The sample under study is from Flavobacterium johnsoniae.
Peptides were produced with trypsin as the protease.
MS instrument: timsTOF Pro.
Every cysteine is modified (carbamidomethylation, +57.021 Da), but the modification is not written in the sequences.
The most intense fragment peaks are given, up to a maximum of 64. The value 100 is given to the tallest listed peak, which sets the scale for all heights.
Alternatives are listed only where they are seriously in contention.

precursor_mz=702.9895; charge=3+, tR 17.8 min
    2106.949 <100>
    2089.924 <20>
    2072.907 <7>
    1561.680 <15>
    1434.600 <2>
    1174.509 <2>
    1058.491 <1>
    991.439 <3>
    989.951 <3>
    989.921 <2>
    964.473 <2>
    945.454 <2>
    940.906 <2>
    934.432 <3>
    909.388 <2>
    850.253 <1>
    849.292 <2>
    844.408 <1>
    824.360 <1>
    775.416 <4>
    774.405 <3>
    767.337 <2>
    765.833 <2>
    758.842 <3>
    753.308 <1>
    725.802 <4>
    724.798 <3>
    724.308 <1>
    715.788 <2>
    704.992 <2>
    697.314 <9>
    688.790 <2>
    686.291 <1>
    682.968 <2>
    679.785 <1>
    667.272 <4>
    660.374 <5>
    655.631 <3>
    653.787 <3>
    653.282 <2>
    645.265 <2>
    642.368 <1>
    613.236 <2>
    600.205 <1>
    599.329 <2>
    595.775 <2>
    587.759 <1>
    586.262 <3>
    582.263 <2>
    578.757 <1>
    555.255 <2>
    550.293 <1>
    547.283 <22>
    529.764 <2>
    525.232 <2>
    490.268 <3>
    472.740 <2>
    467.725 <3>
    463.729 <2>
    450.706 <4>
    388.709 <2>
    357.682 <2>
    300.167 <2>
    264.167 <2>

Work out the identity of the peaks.
490.268 = y4 | 547.283 = y5 | 660.374 = y6 | 774.405 = y7 | 934.432 = y8 | 467.725 = y8++ | 525.232 = y9++ | 582.263 = y10++ | 697.314 = y12++ | 989.921 = y17++ | 599.329 = b5 | 300.167 = b5++ | 357.682 = b6++ | 1058.491 = b9 | 667.272 = b11++ | 724.308 = b12++ | 642.368 = y6-H2O | 688.790 = y12-NH3++ | 463.729 = b8-H2O++ | 578.757 = b10-NH3++ | 715.788 = b12-NH3++ | 264.167 = a2 | 2106.949 = prec

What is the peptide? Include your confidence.
KYVAHDETNDCNIGDTVR (0.99)

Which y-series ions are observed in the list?
y4, y5, y6, y7, y8, y9, y10, y12 and y17.